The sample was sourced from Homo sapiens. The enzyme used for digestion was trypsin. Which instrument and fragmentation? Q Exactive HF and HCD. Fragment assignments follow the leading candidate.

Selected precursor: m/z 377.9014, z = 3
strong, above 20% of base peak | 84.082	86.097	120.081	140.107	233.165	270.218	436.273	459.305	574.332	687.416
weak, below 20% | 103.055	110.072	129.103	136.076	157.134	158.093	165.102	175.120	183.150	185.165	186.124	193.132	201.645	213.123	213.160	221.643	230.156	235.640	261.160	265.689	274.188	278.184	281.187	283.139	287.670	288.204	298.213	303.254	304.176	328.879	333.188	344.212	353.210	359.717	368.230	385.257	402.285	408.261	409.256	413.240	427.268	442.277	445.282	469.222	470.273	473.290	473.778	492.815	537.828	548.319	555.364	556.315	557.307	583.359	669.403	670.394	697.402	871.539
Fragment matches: y1 +R (175.120) | y2 +V (274.188) | y3 +K (402.285) | y3^2 (201.645) | y4 +G (459.305) | y4^2 (230.156) | y5 +D (574.332) | y5^2 (287.670) | y6 +I (687.416) | y6^2 (344.212) | y7 +K(prop) (871.539) | y7^2 (436.273) | y8^2 +I (492.815) | y8^3 (328.879) | b2 +FI (261.160) | b3 +K(prop) (445.282) | y1-NH3 (158.093) | y3-NH3 (385.257) | y3-NH3^2 (193.132) | y4-NH3 (442.277) | y4-NH3^2 (221.643) | y5-NH3 (557.307) | y6-H2O (669.403) | y6-NH3 (670.394) | b3-H2O (427.268) | a2 (233.165) | internal GK (186.124) | internal IK(prop)-CO (270.218) | internal IK(prop) (298.213) | internal K(prop)ID (413.240) | imm. K-NH3 (84.082) | imm. L/I (86.097) | imm. F (120.081)
Sequence: FIK(prop)IDGKVR
Match confidence: 0.65
Also possible: FLK(prop)IDGKVR, probability 0.25
Neutral mass: 1130.682 Da